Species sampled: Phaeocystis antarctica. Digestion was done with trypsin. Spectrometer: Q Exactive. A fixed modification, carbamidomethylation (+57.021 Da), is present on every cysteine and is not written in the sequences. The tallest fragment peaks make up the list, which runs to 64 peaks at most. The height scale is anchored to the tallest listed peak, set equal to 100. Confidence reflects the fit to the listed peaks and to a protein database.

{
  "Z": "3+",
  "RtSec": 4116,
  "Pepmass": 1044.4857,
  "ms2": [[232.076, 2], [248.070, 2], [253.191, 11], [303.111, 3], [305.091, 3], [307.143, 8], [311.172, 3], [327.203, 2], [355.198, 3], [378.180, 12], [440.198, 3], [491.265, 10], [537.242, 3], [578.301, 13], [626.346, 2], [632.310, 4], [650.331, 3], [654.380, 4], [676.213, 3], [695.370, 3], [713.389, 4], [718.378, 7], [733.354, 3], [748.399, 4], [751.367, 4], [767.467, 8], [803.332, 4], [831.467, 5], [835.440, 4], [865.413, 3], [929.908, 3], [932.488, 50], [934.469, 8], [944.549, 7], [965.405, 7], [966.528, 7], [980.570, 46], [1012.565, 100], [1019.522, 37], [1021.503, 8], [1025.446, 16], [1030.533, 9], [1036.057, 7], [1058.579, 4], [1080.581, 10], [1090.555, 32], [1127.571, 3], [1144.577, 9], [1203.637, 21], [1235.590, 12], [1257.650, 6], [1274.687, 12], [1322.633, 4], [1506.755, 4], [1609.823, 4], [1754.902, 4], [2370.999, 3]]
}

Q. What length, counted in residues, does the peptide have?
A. 30 residues.

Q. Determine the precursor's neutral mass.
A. 3130.435 Da, from (m/z − 1.00728) × 3.

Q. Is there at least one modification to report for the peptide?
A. None.

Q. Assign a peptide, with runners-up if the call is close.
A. NPSHTLTNCPLSCGSCAALASPSGLSLACK (0.99)

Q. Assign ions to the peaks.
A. y(9)+ at 932.488, y(10)+ at 1019.522, y(11)+ at 1090.555, y(12)+ at 1203.637, b(9)+ at 1025.446, y(5)+ at 578.301, y(3)+ at 378.180, y(13)+ at 1274.687, b(11)+ at 1235.590, y(4)+ at 491.265, y(2)+ at 307.143, y(13)-NH3+ at 1257.650, b(7)+ at 751.367, b(6)-H2O+ at 632.310, y(7)+ at 748.399, y(8)+ at 835.440, b(12)+ at 1322.633, int(SCG) at 305.091, int(PSGL) at 355.198, b(7)-H2O+ at 733.354, b(6)+ at 650.331, b(8)+ at 865.413, int(CAA) at 303.111, b(5)+ at 537.242, int(AALA) at 327.203, int(CA) at 232.076, int(SC) at 248.070